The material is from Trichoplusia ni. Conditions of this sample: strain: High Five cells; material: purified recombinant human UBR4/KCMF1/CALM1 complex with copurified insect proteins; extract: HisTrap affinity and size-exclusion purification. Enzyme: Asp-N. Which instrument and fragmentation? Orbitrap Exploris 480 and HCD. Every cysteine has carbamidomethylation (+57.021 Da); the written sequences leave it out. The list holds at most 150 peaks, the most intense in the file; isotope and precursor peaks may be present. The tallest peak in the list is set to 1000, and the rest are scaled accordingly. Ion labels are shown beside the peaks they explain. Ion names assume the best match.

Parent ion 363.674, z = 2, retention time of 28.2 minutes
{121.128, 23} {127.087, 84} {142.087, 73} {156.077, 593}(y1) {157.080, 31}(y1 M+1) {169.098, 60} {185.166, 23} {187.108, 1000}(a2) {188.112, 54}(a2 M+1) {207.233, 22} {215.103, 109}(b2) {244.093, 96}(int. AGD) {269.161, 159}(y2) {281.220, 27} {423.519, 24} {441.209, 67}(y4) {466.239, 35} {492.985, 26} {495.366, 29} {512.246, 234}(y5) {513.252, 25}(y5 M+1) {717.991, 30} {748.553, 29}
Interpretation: DVAGDLH
How sure: 99%
Also possible: n/a
PTMs: none
Calculated mass: 725.3344 Da
Intensity explained: 83%
Protein match: Ankyrin-1-like isoform X1 (LOC113497879, A0A7E5VYS0)
Protein positions: 1663-1669
Species: Trichoplusia ni
Observed mass: 725.333 Da
Residues the ladder does not order: D1-V2, G4-D5